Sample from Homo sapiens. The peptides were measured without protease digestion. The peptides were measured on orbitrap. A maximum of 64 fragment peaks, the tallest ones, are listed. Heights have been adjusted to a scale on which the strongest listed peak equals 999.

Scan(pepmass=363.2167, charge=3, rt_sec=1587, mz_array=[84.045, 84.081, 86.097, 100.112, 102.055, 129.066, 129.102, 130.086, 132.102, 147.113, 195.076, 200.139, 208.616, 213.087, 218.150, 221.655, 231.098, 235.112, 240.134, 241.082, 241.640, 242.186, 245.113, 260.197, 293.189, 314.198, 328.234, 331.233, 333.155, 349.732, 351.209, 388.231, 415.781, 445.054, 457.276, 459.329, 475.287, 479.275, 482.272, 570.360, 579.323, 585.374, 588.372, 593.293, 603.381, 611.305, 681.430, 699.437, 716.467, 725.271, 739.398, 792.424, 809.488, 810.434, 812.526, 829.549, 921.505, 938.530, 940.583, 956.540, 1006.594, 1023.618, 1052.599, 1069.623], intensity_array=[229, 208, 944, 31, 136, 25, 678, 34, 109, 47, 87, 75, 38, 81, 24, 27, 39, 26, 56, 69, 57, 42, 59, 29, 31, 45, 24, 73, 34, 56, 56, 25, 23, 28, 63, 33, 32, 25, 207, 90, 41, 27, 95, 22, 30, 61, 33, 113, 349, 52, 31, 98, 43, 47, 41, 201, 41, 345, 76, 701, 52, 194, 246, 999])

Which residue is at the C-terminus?
L/I = leucine or isoleucine.

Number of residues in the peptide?
9 residues in total.

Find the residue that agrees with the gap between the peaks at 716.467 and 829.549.
The difference is 113.082, which corresponds to leucine or isoleucine (L/I), residue mass 113.084.

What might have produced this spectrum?
1. EELKEKAKI | secure, 99%

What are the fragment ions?
132.10 is y1; 260.20 is y2; 331.23 is y3; 459.33 is y4; 588.37 is y5; 716.47 is y6; 829.55 is y7; 956.54 is b8; 242.19 is y2-H2O; 221.66 is y4-NH3^2; 570.36 is y5-H2O; 699.44 is y6-NH3; 349.73 is y6-H2O^2; 812.53 is y7-NH3; 940.58 is y8-H2O; 241.08 is b2-H2O; 611.31 is b5-H2O; 739.40 is b6-H2O; 810.43 is b7-H2O; 938.53 is b8-H2O; 102.06 is a1; 231.10 is a2; 200.14 is KA internal; 328.23 is KAK internal; 457.28 is KEKA internal; 84.05 is imm. E-H2O; 84.08 is imm. K-NH3; 86.10 is imm. L/I